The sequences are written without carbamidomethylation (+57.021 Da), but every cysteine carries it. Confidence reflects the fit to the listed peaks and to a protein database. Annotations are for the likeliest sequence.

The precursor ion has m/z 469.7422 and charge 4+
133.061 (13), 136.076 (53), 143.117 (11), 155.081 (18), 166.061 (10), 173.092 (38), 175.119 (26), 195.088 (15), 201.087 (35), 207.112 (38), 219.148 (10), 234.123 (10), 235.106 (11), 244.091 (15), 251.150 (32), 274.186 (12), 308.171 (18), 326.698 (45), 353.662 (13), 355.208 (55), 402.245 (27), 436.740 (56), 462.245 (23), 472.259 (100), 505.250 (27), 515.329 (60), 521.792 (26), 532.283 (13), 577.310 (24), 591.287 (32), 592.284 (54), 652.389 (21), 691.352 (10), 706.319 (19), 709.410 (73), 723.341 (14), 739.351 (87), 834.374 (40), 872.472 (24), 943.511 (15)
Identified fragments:
- imm. Y, 136.08
- int(GP), 155.08
- y1, 175.12
- int(HG), 195.09
- int(AY-CO), 207.11
- int(AY), 235.11
- int(DQ), 244.09
- b2, 251.15
- y2, 274.19
- b3, 308.17
- y5 2+, 326.70
- b7 2+, 353.66
- y6 2+, 355.21
- y3, 402.25
- y7 2+, 436.74
- b5, 462.25
- y8 2+, 472.26
- y4, 515.33
- y9 2+, 521.79
- y10-NH3 2+, 577.31
- b6, 591.29
- y5, 652.39
- b7, 706.32
- y6, 709.41
- b8, 834.37
- y7, 872.47
- y8, 943.51
First choice: IHGPGEDQVAYGHLQVR [99%]
Mods: none
Chemical formula: C82H126N26O25
Mass error: +0.5 ppm
Matched intensity: 73%
Bond coverage: 14 of 16
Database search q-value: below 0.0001
Source protein: Fe-S cluster assembly protein SufD (RAM_14385, A0A9R0NVL4)
Protein positions: 129-145
Protein's organism: Amycolatopsis mediterranei

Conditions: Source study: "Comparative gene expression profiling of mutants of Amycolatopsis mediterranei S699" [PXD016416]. Biological source: Amycolatopsis mediterranei S699. The peptides result from digestion with trypsin. Data acquired on Q Exactive.